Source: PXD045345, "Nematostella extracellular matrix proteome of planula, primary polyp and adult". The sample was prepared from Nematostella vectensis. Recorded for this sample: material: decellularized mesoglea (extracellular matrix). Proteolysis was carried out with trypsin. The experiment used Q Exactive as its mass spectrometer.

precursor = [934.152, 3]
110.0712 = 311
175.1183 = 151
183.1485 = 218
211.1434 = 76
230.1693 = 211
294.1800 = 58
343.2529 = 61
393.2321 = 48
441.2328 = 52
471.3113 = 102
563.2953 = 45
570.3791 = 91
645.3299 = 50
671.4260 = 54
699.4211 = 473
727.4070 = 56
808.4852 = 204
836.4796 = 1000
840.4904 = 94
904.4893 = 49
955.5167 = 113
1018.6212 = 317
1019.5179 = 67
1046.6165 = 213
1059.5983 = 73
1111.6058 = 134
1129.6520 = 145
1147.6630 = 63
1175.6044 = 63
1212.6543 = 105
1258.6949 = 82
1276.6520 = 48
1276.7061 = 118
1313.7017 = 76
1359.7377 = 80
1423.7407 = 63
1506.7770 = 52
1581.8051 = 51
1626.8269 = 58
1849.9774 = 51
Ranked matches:
  (+229.16)-LQVEHPITEM(+15.99)TTGVDIVEQM(+15.99)IR | 99%
Modifications: a TMT 6/10/11-plex tag on the N-terminus, oxidation on M10 and oxidation on M20
Monoisotopic mass: 2799.4350 Da
Share of listed intensity explained: 93%
Bonds covered: 15 of 21
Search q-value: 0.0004
Organism: Nematostella vectensis
Order not fixed by the main ion series: P6-I7, G13-V14, I16-E18, Q19-I21
Assignments:
110.0712 = 311 (imm H)
175.1183 = 151 (y1)
183.1485 = 218 (int(PI-CO))
211.1434 = 76 (int(PI))
230.1693 = 211 (tag ion)
294.1800 = 58 (unknown)
343.2529 = 61 (b1)
393.2321 = 48 (unknown)
441.2328 = 52 (int(PITE))
471.3113 = 102 (b2)
563.2953 = 45 (y4)
570.3791 = 91 (b3)
645.3299 = 50 (unknown)
671.4260 = 54 (a4)
699.4211 = 473 (b4)
727.4070 = 56 (y6-CH4SO)
808.4852 = 204 (a5)
836.4796 = 1000 (b5)
840.4904 = 94 (y7-CH4SO)
904.4893 = 49 (y7)
955.5167 = 113 (y8-CH4SO)
1018.6212 = 317 (a7)
1019.5179 = 67 (y8)
1046.6165 = 213 (b7)
1059.5983 = 73 (unknown)
1111.6058 = 134 (y10-CH4SO)
1129.6520 = 145 (b8-H2O)
1147.6630 = 63 (b8)
1175.6044 = 63 (y10)
1212.6543 = 105 (y11-CH4SO)
1258.6949 = 82 (b9-H2O)
1276.6520 = 48 (y11)
1276.7061 = 118 (b9)
1313.7017 = 76 (y12-CH4SO)
1359.7377 = 80 (b10-CH4SO)
1423.7407 = 63 (b10)
1506.7770 = 52 (b11-H2O)
1581.8051 = 51 (unknown)
1626.8269 = 58 (unknown)
1849.9774 = 51 (unknown)